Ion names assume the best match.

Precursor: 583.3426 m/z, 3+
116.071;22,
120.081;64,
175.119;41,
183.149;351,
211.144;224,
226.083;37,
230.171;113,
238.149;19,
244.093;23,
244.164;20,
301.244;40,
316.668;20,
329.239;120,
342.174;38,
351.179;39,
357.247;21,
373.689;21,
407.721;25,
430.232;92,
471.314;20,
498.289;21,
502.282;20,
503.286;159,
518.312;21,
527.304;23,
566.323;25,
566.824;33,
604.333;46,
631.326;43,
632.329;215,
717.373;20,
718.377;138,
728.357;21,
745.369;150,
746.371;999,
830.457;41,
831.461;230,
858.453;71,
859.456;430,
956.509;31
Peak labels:
| m/z | ion |
|---|---|
| 175.119 | y1 +R |
| 518.312 | y4 +VIM |
| 566.323 | b7 2+ |
| 498.289 | b2-NH3 |
| 120.081 | Imm-F |
| 230.171 | intact tag |
| 566.824 | b7 2+ 13C |
Best candidate: [TMT6plex]-RELLFNEVVIMR [good]
Chemical formula: C76[13C]4H135N20[15N]O20S; Monoisotopic mass: 1747.0018 Da; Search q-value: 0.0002; Stretches of unproven order: R1-E7, V9-M11

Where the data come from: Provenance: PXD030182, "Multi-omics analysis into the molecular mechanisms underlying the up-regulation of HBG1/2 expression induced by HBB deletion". Organism: Homo sapiens. Protein digestion was performed with trypsin. MS instrument: LTQ Orbitrap | fragmentation: HCD.